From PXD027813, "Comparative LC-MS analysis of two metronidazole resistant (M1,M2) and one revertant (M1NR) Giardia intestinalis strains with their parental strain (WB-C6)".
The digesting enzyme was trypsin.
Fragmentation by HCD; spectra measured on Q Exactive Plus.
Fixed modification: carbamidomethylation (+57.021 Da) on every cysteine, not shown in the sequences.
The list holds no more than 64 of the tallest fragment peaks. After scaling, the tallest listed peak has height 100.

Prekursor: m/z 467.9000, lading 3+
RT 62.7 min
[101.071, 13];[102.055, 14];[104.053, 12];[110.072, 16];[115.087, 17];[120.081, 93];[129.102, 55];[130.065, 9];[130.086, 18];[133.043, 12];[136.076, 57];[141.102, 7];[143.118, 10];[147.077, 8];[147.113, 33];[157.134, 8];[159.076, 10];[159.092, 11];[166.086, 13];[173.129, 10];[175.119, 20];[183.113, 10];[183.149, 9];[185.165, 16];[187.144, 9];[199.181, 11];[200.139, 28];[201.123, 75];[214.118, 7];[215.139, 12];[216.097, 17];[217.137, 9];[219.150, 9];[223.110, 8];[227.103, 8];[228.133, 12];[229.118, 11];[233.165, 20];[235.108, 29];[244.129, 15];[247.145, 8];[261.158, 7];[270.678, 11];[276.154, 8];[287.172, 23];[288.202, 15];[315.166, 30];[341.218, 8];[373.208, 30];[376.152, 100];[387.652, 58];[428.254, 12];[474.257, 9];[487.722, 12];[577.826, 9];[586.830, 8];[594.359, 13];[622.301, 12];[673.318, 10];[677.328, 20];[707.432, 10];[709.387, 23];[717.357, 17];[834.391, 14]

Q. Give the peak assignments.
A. 129.102 [y1-H2O+]; 147.113 [y1+]; 315.166 [b4+]; 373.208 [y3+]; 287.172 [a4+]; 130.086 [y1-NH3+]; 717.357 [y6+]; 216.097 [b3+]; 102.055 [imm(E)]; 487.722 [y8++]; 133.043 [imm(C(cam))]; 428.254 [b5+]; 159.092 [imm(W)]; 229.118 [y4-NH3++]; 159.076 [b2+]; 474.257 [y4+]; 276.154 [y2+]

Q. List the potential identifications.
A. {"TGGVIPCGWTPEK": "99%"}

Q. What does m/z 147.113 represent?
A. It is y1+ at m/z 147.113: the last residue (K), charge 1+.

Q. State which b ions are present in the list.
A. b2, b3, b4 and b5.

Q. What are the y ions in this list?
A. y1, y2, y3, y4, y6 and y8.